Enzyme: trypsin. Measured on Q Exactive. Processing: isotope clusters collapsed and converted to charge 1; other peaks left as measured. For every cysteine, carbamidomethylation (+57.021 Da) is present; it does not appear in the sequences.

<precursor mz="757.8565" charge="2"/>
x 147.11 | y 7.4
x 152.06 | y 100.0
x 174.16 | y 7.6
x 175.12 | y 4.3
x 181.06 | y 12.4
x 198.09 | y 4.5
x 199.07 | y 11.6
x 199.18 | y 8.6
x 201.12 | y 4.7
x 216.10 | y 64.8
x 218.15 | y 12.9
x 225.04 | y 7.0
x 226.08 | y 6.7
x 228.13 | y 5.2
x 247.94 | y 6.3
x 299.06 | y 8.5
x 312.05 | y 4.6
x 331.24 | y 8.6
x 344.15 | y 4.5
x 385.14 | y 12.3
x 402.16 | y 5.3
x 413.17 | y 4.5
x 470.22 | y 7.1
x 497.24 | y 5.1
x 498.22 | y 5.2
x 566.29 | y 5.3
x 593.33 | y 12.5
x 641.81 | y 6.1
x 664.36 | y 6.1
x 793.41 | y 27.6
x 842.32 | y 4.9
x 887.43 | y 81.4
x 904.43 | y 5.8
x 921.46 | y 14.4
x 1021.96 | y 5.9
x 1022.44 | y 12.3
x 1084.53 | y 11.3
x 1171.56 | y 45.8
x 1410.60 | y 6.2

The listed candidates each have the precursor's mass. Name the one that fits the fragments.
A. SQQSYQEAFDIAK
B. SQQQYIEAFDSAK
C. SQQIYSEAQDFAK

Option: A; peptide: SQQSYQEAFDIAK.

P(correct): 99%
Annotation: 147.11 [y1] | 198.09 [b2-H2O] | 199.07 [b2-NH3] | 201.12 [y2-NH3] | 216.10 [b2] | 218.15 [y2] | 331.24 [y3] | 344.15 [b3] | 413.17 [b4-H2O] | 593.33 [y5] | 641.81 [y11-NH3^2] | 664.36 [y6] | 793.41 [y7] | 904.43 [y8-NH3] | 921.46 [y8] | 1084.53 [y9] | 1171.56 [y10]